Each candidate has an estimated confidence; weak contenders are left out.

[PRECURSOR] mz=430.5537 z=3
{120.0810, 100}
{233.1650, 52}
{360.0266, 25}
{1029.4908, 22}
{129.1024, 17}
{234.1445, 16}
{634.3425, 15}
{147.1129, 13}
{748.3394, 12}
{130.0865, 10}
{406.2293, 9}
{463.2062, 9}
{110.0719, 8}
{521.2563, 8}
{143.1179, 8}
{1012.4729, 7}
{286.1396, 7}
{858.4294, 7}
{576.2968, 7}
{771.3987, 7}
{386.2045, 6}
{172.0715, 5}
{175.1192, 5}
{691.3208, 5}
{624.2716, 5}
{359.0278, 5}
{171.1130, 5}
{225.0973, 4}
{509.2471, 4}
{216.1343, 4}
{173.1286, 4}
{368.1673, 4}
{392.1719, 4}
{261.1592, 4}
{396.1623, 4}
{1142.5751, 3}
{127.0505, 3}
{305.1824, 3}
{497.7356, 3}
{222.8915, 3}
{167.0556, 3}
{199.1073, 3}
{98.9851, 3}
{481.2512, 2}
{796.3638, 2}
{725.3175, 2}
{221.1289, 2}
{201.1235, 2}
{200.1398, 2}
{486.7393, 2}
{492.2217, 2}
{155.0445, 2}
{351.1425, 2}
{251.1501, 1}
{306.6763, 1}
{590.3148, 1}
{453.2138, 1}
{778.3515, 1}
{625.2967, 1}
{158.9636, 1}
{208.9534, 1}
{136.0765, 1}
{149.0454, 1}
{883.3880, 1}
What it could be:
1. FIGNSHLDTASK (99%)
Molecular formula: C56H88N16O19; Precursor mass error: -1.5 ppm; Matched intensity: 71%; Bond coverage: 11 of 11; Protein match: Ribosome maturation protein SDO1/SBDS N-terminal domain-containing protein (BJF96_g7430, A0A2J8BWQ4); Organism: Verticillium dahliae; Precursor neutral mass: 1288.639 Da; Peptide ends: one end was not made by the enzyme
Peaks accounted for:
110.0719  imm. H
120.0810  imm. F
129.1024  y(1)-H2O
130.0865  y(1)-NH3
143.1179  int. IG-CO
147.1129  y(1)
171.1130  int. IG
172.0715  int. GN
216.1343  y(2)-H2O
225.0973  int. SH
233.1650  a(2)
234.1445  y(2)
251.1501  int. HL
261.1592  b(2)
305.1824  y(3)
386.2045  y(7)++
396.1623  int. GNSH
406.2293  y(4)
486.7393  y(9)++
521.2563  y(5)
634.3425  y(6)
771.3987  y(7)
858.4294  y(8)
1012.4729  y(10)-NH3
1029.4908  y(10)
1142.5751  y(11)

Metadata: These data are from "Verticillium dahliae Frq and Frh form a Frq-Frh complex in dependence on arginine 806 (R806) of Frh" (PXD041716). The material is from Verticillium dahliae JR2. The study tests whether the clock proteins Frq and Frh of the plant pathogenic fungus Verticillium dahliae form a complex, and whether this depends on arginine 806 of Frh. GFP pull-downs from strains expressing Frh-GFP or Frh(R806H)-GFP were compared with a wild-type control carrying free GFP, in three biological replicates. Recorded for this sample: strain: JR2; material: mycelium; medium: simulated xylem medium; time: 2 days; extract: GFP pull-down eluate. Proteolysis: trypsin. Mass spectrometer used: Q Exactive HF. Charge deconvolution was applied to those fragments whose charge was readable.